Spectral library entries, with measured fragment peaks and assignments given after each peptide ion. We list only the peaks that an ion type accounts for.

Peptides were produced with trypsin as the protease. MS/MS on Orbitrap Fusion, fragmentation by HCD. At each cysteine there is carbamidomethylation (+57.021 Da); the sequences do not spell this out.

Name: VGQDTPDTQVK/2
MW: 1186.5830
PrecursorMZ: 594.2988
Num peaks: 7
129.102 685 a2
130.086 736 y1-NH3
147.113 999 y1
246.181 289 y2
687.367 292 y6
788.412 98 y7
903.439 202 y8
Confidence: 0.99